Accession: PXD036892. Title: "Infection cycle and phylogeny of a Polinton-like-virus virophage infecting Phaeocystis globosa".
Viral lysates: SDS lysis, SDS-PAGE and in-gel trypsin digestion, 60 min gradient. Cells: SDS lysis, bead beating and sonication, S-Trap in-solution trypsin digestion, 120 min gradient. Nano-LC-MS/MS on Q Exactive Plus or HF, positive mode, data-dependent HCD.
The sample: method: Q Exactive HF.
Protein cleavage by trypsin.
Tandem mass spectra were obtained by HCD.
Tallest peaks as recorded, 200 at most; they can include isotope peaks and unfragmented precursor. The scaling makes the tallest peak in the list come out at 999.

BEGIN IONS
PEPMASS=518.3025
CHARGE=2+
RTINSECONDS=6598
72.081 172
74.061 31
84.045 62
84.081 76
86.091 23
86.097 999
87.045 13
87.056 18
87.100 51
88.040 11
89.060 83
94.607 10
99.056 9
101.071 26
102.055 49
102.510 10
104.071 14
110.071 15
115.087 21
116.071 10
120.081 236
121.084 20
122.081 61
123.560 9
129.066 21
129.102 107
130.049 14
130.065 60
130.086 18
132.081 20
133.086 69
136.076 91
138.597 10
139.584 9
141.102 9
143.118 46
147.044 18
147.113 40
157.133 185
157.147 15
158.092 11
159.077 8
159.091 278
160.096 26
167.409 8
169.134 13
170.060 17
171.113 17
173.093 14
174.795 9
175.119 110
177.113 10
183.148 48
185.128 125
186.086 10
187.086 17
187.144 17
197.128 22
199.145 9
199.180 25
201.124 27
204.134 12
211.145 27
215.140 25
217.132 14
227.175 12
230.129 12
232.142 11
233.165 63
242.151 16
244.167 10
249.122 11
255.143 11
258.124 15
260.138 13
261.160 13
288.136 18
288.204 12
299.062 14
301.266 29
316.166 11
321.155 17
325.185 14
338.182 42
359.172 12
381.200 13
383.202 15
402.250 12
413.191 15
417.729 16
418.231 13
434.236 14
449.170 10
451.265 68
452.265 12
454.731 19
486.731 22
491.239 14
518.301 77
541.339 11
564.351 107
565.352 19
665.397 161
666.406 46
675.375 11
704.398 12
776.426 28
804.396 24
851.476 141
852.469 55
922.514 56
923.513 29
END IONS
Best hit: IAWTLLYR
Posterior probability: 99%
Could also be: none found
Formula: C51H78N12O11; Calculated monoisotopic mass: 1034.5913 Da; Order not fixed by the main ion series: none
Ion assignments: {"74.061": "immonium T", "86.097": "immonium L/I", "87.100": "immonium L/I iso1", "136.076": "immonium Y", "157.133": "a2", "158.092": "y1-NH3", "159.091": "immonium W", "160.096": "immonium W iso1", "175.119": "y1", "185.128": "b2", "187.144": "internal TL-CO", "197.128": "internal TL-H2O", "199.180": "internal LL-CO", "215.140": "internal TL", "227.175": "internal LL", "230.129": "internal AW-CO", "258.124": "internal AW", "260.138": "internal WT-CO", "288.136": "internal WT", "321.155": "y2-NH3", "338.182": "y2", "359.172": "internal AWT", "417.729": "y6-NH3 2+", "418.231": "y6-NH3 2+ iso1", "434.236": "y3-NH3", "451.265": "y3", "452.265": "y3 iso1", "518.301": "precursor 2+", "564.351": "y4", "565.352": "y4 iso1", "665.397": "y5", "666.406": "y5 iso1", "851.476": "y6", "922.514": "y7", "923.513": "y7 iso1"}